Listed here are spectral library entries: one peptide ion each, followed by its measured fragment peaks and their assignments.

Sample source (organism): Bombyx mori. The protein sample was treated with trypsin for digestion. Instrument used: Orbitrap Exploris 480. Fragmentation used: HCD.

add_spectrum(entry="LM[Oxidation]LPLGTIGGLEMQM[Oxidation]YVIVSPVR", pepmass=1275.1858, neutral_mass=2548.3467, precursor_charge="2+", peaks=[(175.120, 24, "y(1)+"), (180.102, 65), (183.150, 31, "internal LP-CO"), (197.129, 11, "b(2)-CH4SO+"), (211.145, 26, "internal LP"), (233.131, 13, "a(2)+"), (244.101, 15), (249.160, 12), (261.127, 100, "b(2)+"), (268.166, 19, "internal PLG"), (277.155, 13), (310.214, 11, "b(3)-CH4SO+"), (351.204, 31), (369.215, 25, "internal PLGT"), (371.242, 36, "y(3)+"), (374.212, 38, "b(3)+"), (390.168, 21), (458.274, 74, "y(4)+"), (464.289, 25), (471.265, 15, "b(4)+"), (482.300, 18, "internal PLGTI"), (557.345, 32, "y(5)+"), (577.362, 11), (656.327, 15), (670.427, 46, "y(6)+"), (724.411, 17, "b(7)-H2O+"), (742.421, 15, "b(7)+"), (769.512, 13), (842.395, 19), (890.422, 12), (890.919, 29), (932.565, 15, "y(8)+"), (1056.591, 11), (1079.592, 17, "y(9)+"), (1088.591, 19, "y(20)++"), (1089.083, 27, "y(20)++ iso1"), (1145.602, 15), (1207.651, 13, "y(10)+"), (1338.697, 19, "y(11)+"), (1403.743, 26, "y(12)-CH4SO+"), (1438.744, 18), (1439.743, 25), (1467.739, 22, "y(12)+"), (1573.848, 18, "y(14)-CH4SO+"), (1602.809, 14), (1630.870, 70, "y(15)-CH4SO+"), (1632.843, 14), (1637.845, 18, "y(14)+"), (1683.780, 12), (1694.875, 69, "y(15)+"), (1695.857, 57), (1696.815, 15), (1743.961, 21, "y(16)-CH4SO+"), (1744.943, 18), (1779.858, 36), (1780.833, 100), (1782.789, 12), (1807.960, 21, "y(16)+"), (1844.986, 14), (1902.023, 22, "y(18)-CH4SO+"), (1909.001, 11, "y(17)+"), (1966.014, 23, "y(18)+"), (2112.164, 21, "y(20)-CH4SO+"), (2176.156, 18, "y(20)+")])
Confidence: 99%